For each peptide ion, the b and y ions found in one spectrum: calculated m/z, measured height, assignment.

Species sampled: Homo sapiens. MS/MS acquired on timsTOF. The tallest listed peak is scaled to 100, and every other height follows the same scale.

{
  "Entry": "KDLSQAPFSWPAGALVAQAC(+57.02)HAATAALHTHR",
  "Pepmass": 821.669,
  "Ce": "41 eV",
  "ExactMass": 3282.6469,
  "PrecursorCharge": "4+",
  "moz": [322.174, 357.213, 370.701, 413.226, 444.245, 487.751, 550.284, 572.304, 593.315, 629.317, 643.341, 663.369, 664.835, 673.331, 693.346, 708.849, 728.865, 734.406, 740.394, 772.879, 785.407, 805.443, 808.397, 834.941, 857.931, 870.459, 887.462, 906.490, 914.473, 949.992, 970.007, 974.494, 977.528, 978.503, 1014.021, 1048.565, 1062.548, 1155.587, 1160.573, 1185.624, 1199.103, 1345.654, 1416.691],
  "abundance": [39, 39, 43, 36, 40, 43, 89, 20, 63, 35, 73, 46, 33, 36, 29, 6, 39, 33, 14, 43, 51, 12, 40, 43, 97, 19, 55, 40, 49, 60, 51, 16, 43, 59, 37, 41, 100, 30, 32, 23, 63, 24, 13],
  "assignment": ["b6++", "b3", "b7++", "y3", "b4", "b9++", "y4", "b5", "y11++", "b11++", "b6", "y5", "b12++", "y12++", "b13++", "y13++", "b14++", "y6", "b7", "y14++", "b15++", "y7", "y15++", "b16++", "y16++", "b17++", "b8", "y8", "y17++", "y18++", "b19++", "b9", "y9", "y19++", "y20++", "y10", "y21++", "y22++", "b10", "y11", "y23++", "y12", "y13"]
}

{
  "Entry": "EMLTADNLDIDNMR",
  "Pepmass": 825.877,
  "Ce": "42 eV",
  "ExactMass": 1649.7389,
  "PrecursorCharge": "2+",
  "moz": [261.090, 420.202, 535.229, 546.259, 648.313, 661.286, 763.340, 775.329, 876.424, 990.467, 1003.440, 1105.494, 1116.524, 1176.531, 1277.579],
  "abundance": [34, 7, 35, 43, 71, 8, 100, 17, 26, 35, 49, 11, 30, 22, 39],
  "assignment": ["b2", "y3", "y4", "b5", "y5", "b6", "y6", "b7", "y7", "y8", "b9", "y9", "b10", "y10", "y11"]
}

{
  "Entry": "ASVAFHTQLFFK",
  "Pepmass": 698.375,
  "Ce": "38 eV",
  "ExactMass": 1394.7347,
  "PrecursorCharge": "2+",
  "moz": [258.145, 294.181, 329.182, 441.250, 476.250, 554.334, 613.309, 682.392, 714.357, 783.440, 842.416, 920.499, 955.500, 1067.567, 1102.568, 1138.604],
  "abundance": [99, 60, 100, 16, 34, 82, 78, 33, 65, 49, 67, 58, 21, 8, 25, 16],
  "assignment": ["b3", "y2", "b4", "y3", "b5", "y4", "b6", "y5", "b7", "y6", "b8", "y7", "b9", "y8", "b10", "y9"]
}